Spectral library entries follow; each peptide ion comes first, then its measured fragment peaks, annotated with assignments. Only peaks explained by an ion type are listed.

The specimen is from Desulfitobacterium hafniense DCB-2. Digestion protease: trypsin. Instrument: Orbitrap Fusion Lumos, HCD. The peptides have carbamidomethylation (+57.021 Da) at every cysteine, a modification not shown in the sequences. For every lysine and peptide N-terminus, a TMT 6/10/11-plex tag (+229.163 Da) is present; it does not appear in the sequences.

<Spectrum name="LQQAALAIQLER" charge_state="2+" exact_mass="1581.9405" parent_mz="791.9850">
<mz_array>175.1206 230.1723 315.2626 343.2572 471.3148 599.3787 741.4532 854.5366 913.5588 925.5751 984.5953 1038.6598 1240.7080</mz_array>
<intensity_array>33 100 16 14 17 25 35 25 17 34 24 16 34</intensity_array>
<annotation>"y1" "tag ion" "a1" "b1" "b2" "b3" "b5" "b6" "y8" "b7" "y9" "b8" "y11"</annotation>
</Spectrum>
Assignment confidence: almost certain, 99%

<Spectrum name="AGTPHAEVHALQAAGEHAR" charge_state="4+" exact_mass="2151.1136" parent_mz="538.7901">
<mz_array>101.0718 110.0722 175.1204 181.1098 209.1049 230.1720 237.1365 246.1582 285.1454 324.1332 347.2011 358.2324 366.1922 377.2069 382.7201 383.2190 395.1708 400.8862 401.2206 411.2079 411.7006 431.2872 437.2180 438.5819 441.2710 447.2420 459.2814 481.2679 481.6024 496.7766 512.2623 565.3069 569.2838 600.8254 623.2948 640.3214 657.3687 657.8697 693.3945 694.3329 711.3591 764.4326 822.3934 839.4184 893.4763 952.5031 992.5445 1023.5413</mz_array>
<intensity_array>7 90 20 6 14 8 6 11 6 6 33 5 6 50 23 31 5 11 13 6 8 6 9 5 6 100 50 6 8 66 5 45 41 35 5 49 9 10 9 6 61 6 19 39 17 15 22 12</intensity_array>
<annotation>"imm(Q)" "imm(H)" "y1" "HA-CO internal" "HA internal" "tag ion" "VH internal" "y2" "y5(2+)" "GEH internal" "b5(2+)" "b2" "y3-NH3" "b9(3+)" "b6(2+)" "y3" "AGEH internal" "b10(3+)" "b10(3+)+i" "y8-H2O(2+)" "y8-NH3(2+)" "a3" "HAEV internal" "b11(3+)" "b3-H2O" "b7(2+)" "b3" "b12(3+)" "b12(3+)+i" "b8(2+)" "y4" "b9(2+)" "y5" "b10(2+)" "y6-NH3" "y6" "b11(2+)" "b11(2+)+i" "b5" "y7-NH3" "y7" "b6" "y8-NH3" "y8" "b7" "y9" "b8" "y10"</annotation>
</Spectrum>
Assignment confidence: almost certain, 99%